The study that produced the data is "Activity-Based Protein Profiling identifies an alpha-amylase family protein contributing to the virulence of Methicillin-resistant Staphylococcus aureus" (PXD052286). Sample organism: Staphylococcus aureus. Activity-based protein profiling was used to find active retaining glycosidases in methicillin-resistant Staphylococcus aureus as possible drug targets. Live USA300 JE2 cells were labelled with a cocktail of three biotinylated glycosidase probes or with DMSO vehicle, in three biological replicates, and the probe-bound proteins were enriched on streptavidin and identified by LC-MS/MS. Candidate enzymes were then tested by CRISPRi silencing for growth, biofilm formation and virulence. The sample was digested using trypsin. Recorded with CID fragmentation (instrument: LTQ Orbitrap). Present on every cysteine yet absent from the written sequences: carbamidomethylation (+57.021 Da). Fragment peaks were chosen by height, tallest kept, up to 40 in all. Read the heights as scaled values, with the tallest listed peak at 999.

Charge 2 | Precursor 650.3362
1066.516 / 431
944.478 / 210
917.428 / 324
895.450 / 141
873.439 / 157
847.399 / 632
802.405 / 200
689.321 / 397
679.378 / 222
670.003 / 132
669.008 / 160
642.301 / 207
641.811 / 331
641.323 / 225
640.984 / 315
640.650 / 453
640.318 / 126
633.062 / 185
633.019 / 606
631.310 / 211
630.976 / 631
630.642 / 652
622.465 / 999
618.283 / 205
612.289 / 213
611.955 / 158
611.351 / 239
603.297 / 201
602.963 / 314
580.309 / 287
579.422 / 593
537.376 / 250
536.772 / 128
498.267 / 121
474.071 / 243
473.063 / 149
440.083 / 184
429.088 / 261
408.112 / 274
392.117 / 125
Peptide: NLQAAIADAEQR
P(correct): 99%
Error: -0.0 ppm | Matched intensity: 14% | Backbone bonds with an ion: 6 of 11 | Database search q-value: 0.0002 | Observed mass: 1298.658 Da | Termini: one end was not made by the enzyme | Stretches of unproven order: N1-L2, D8-R12
Peak identities:
1066.516 / 431 ?
944.478 / 210 y9
917.428 / 324 ?
895.450 / 141 ?
873.439 / 157 y8
847.399 / 632 ?
802.405 / 200 y7
689.321 / 397 y6
679.378 / 222 ?
670.003 / 132 ?
669.008 / 160 ?
642.301 / 207 ?
641.811 / 331 ?
641.323 / 225 ?
640.984 / 315 ?
640.650 / 453 ?
640.318 / 126 ?
633.062 / 185 ?
633.019 / 606 ?
631.310 / 211 ?
630.976 / 631 ?
630.642 / 652 ?
622.465 / 999 ?
618.283 / 205 y5
612.289 / 213 ?
611.955 / 158 ?
611.351 / 239 b6
603.297 / 201 ?
602.963 / 314 ?
580.309 / 287 ?
579.422 / 593 ?
537.376 / 250 ?
536.772 / 128 y10^2
498.267 / 121 b5
474.071 / 243 ?
473.063 / 149 ?
440.083 / 184 ?
429.088 / 261 ?
408.112 / 274 ?
392.117 / 125 ?